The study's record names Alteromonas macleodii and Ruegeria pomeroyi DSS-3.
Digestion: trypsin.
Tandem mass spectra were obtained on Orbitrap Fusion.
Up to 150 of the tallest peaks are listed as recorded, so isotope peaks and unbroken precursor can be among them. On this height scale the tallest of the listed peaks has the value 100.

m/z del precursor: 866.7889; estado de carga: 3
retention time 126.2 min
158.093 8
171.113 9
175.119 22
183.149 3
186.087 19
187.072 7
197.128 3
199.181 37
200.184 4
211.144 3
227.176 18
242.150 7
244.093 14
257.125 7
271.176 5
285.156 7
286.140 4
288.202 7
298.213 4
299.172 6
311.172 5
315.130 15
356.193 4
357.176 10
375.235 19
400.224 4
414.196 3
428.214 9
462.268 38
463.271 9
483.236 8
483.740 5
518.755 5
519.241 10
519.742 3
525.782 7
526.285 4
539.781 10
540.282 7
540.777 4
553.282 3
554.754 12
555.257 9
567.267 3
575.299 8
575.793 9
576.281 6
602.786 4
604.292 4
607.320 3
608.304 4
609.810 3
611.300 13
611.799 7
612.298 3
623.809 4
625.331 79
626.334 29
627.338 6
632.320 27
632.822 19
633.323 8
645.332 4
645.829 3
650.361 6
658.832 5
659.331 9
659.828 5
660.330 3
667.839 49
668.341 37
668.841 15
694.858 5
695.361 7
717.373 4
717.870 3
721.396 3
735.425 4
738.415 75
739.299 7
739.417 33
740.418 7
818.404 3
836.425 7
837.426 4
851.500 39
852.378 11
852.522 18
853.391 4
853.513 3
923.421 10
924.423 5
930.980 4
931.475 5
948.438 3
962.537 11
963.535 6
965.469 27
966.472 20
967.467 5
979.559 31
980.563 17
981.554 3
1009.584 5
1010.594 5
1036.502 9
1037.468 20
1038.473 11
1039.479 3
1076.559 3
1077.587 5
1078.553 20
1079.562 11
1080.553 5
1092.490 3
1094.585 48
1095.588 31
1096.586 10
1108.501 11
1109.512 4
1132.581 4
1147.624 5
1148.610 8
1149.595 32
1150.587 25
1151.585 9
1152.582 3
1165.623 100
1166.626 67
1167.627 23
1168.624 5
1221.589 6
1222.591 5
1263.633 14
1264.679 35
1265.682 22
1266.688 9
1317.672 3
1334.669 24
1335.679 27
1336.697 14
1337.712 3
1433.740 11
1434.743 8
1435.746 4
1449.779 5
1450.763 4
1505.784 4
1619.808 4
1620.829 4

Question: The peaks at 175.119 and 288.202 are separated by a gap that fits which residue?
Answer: Gap: 113.083 | Match: leucine or isoleucine (L/I) | Residue mass: 113.084

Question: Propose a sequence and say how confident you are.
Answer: LIANTHGEELANAVADQLIYSSIR
Match probability: 99%
Could also be: none close

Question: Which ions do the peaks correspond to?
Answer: y1 175.119, y2 288.202, y3 375.235, y4 462.268, y5 625.331, y6 738.415, y7 851.500, y8 979.559, y9 1094.585, y10 1165.623, y11 1264.679, y13 1449.779, b2 227.176, b3 298.213, b6 650.361, b8 836.425, b9 965.469, b9^2 483.236, b10 1078.553, b10^2 539.781, b11 1149.595, b11^2 575.299, b12 1263.633, b12^2 632.320, b13 1334.669, b13^2 667.839, b14 1433.740, b14^2 717.373, b16 1619.808, b18^2 930.980, y1-17 158.093, y2-17 271.176, y5-18 607.320, y5-17 608.304, y8-17 962.537, b9-17 948.438, b12-17^2 623.809, b13-18^2 658.832, b13-17^2 659.331, a2 199.181, AV internal 171.113, AN internal 186.087, GE internal 187.072, QL internal 242.150, DQ internal 244.093, ANA internal 257.125, NAV internal 285.156, VAD internal 286.140, IAN internal 299.172, ADQ internal 315.130, ANAV internal 356.193, DQL internal 357.176, VADQ internal 414.196, ELAN internal 428.214, a2 isotope 200.184, y4 isotope 463.271, b9^2 isotope 483.740, b10^2 isotope 540.282, y5 isotope 626.334, y5 2nd isotope 627.338, b12^2 isotope 632.822, b12^2 2nd isotope 633.323, b13-17^2 isotope 659.828, b13-17^2 2nd isotope 660.330, b13^2 isotope 668.341, b13^2 2nd isotope 668.841, b14^2 isotope 717.870, y6 isotope 739.417, y6 2nd isotope 740.418, b8 isotope 837.426, b18^2 isotope 931.475, y8-17 isotope 963.535, b9 isotope 966.472, b9 2nd isotope 967.467, y8 isotope 980.563, b10 isotope 1079.562, y9 isotope 1095.588, y9 2nd isotope 1096.586, y10 isotope 1166.626, y10 2nd isotope 1167.627, y10 3rd isotope 1168.624, y11 isotope 1265.682, y11 2nd isotope 1266.688, b13 isotope 1335.679, b14 isotope 1434.743, b14 2nd isotope 1435.746